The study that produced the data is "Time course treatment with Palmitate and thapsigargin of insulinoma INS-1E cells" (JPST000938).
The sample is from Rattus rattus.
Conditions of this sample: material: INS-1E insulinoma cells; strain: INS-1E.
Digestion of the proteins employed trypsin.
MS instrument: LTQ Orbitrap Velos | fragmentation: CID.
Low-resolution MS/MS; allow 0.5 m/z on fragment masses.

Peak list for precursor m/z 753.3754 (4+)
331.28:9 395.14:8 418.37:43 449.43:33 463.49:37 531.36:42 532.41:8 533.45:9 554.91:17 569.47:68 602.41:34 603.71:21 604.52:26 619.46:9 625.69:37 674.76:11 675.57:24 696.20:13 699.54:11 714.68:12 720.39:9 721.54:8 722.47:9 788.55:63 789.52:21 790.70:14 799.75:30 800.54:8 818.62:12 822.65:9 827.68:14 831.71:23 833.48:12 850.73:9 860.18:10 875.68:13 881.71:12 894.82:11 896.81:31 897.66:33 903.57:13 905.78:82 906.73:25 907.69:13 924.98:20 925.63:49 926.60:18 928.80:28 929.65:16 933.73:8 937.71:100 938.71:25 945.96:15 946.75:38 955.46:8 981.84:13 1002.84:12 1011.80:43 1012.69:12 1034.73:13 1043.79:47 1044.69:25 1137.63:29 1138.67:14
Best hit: [iTRAQ8plex]-LLAEGHPDPDAELQRM[Oxidation]EQEAERR
Estimated confidence: high
Modified residues: an iTRAQ 8-plex tag on the N-terminus and oxidation on M16
Formula: C118[13C]7H204N39[15N]O44S
Calculated mass: 3009.4881 Da
Precursor mass error: -5.2 ppm
Share of listed intensity explained: 44%
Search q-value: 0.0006
Observed mass: 3009.472 Da
Ions assigned: 937.71 -> y15++; 569.47 -> b8++; 788.55 -> b5 or y6; 925.63 -> b6; 1043.79 -> y17++; 418.37 -> b1; 531.36 -> y4; 463.49 -> b6++; 625.69 -> y15+++; 602.41 -> b3; 1137.63 -> b8; 675.57 -> b10++; 831.71 -> y13++; 926.60 -> b6 M+1; 1138.67 -> b8 M+1; 827.68 -> y21+++ or b19+++; 331.28 -> y2; 532.41 -> y4 M+1